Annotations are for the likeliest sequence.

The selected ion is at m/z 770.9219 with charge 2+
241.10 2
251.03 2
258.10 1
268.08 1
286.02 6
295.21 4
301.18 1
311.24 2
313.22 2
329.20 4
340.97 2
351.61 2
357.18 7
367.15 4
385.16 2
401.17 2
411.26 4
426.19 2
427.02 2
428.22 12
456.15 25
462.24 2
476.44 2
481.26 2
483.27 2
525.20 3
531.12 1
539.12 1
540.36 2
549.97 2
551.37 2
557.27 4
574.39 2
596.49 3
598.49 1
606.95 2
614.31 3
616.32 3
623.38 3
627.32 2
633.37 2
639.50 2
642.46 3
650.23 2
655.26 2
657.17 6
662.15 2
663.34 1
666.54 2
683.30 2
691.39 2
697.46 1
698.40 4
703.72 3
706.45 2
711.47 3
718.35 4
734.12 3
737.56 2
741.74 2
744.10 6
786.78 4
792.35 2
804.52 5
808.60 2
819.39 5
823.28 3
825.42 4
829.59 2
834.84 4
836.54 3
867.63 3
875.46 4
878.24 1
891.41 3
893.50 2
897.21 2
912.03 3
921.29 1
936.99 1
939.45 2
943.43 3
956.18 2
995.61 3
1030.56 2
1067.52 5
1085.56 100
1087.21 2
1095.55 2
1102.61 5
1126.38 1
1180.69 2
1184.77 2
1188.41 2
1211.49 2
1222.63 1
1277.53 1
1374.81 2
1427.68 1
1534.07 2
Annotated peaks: 1085.56 (y10+) | 456.15 (b5+) | 428.22 (a5+ or y4-H2O+) | 286.02 (b3+) | 804.52 (y7+) | 875.46 (y8+) | 329.20 (a4+) | 557.27 (y5-H2O+) | 525.20 (a6+) | 737.56 (b8+)
Candidate: VADAVPLATQEALDK
Confidence: secure
Also possible: none
Modified residues: none | Molecular formula: C67H113N17O24 | Theoretical neutral mass: 1539.8144 Da | Explained intensity: 43% | Backbone bonds with an ion: 4 of 14 | Neutral mass: 1539.829 Da

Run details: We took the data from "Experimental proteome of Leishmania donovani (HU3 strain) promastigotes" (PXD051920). The sample was prepared from Leishmania donovani. Experimental condition: strain: HU3; material: promastigote cells; time: mid-logarithmic growth phase; medium: RPMI with 10% fetal bovine serum and hemin. The proteins underwent trypsin digestion. The spectra were recorded on LTQ Orbitrap Velos. Fragment tolerance: 0.5 m/z.